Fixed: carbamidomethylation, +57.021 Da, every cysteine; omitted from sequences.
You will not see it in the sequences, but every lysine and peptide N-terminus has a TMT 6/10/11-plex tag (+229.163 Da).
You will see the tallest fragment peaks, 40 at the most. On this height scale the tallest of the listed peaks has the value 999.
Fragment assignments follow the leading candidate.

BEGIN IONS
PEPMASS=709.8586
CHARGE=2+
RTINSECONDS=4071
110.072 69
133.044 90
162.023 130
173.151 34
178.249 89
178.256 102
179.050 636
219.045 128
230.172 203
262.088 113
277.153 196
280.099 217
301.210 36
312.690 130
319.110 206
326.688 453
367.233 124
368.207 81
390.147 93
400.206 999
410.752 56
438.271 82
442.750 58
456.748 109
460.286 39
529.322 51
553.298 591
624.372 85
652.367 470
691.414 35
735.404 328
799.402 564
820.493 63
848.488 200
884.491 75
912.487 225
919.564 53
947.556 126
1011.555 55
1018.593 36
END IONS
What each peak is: 110.072 imm. H | 133.044 imm. C(cam) | 179.050 y1 | 230.172 whole tag | 262.088 y2-H2O | 280.099 y2 | 319.110 y3-H2O | 367.233 b1 | 390.147 y4-H2O | 400.206 b5++ | 438.271 b2 | 456.748 b6++ | 553.298 b3 | 624.372 a4 | 652.367 b4 | 735.404 b5-CH4SO | 799.402 b5 | 848.488 b6-CH4SO | 884.491 a6 | 912.487 b6 | 947.556 b7-CH4SO | 1011.555 b7 | 1018.593 b8-CH4SO
Candidate sequences: {"HADVM[Oxidation]IVAGTC": 0.99}
Mods: oxidation on M5
Monoisotopic mass: 1417.6897 Da
Precursor mass error: +9.1 ppm
Share of listed intensity explained: 77%
Bonds covered: 9 of 10
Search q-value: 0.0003
Source protein: NADH-quinone oxidoreductase subunit B (nuoB, B8FRK6)
Residues: 75-85
Organism: Desulfitobacterium hafniense
Residues the ladder does not order: A8-G9

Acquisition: This one is from Desulfitobacterium hafniense DCB-2. Enzyme: trypsin. Data were collected with HCD fragmentation on Orbitrap Fusion Lumos.